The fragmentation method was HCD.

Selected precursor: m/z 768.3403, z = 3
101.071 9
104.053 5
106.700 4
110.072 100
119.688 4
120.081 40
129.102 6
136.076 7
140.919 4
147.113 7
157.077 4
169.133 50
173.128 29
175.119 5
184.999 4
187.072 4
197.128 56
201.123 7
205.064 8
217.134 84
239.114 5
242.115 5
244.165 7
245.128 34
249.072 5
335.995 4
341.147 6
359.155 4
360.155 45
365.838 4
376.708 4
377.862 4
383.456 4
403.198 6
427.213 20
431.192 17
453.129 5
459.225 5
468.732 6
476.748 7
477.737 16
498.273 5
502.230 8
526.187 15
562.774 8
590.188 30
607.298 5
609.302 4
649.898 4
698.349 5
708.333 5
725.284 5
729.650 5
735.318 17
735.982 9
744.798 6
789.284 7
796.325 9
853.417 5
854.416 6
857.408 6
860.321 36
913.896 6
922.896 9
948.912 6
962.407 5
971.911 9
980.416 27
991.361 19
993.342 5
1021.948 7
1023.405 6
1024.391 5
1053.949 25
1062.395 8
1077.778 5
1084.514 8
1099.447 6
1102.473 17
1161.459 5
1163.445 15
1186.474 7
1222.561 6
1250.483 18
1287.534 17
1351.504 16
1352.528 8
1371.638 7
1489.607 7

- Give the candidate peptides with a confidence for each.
  VPFDAATLHTSTAMAAQHGM(ox)DD [0.99]

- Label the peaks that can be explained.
  Imm-Q = 101.071, Imm-M = 104.053, Imm-H = 110.072, Imm-F = 120.081, a2 = 169.133, internal-DA = 187.072, b2 = 197.128, internal-GM(ox) = 205.064, internal-PF-CO = 217.134, internal-HT = 239.114, internal-PF = 245.128, y2 = 249.072, internal-DAAT = 359.155, internal-PFD = 360.155, internal-PFDA = 431.192, y4 = 453.129, b4 = 459.225, b9^2 = 476.748, internal-PFDAA = 502.230, y5-CH4SO = 526.187, y5 = 590.188, y7-CH4SO = 725.284, y21^3 = 735.318, y14^2 = 744.798, y7 = 789.284, y8-CH4SO = 796.325, y8 = 860.321, y18-H2O^2 = 913.896, y18^2 = 922.896, y19^2 = 980.416, y9 = 991.361, y20-CH4SO^2 = 1021.948, y20^2 = 1053.949, y10 = 1062.395, y11-CH4SO = 1099.447, y21^2 = 1102.473, y11 = 1163.445, y12-CH4SO = 1186.474, y12 = 1250.483, y13-CH4SO = 1287.534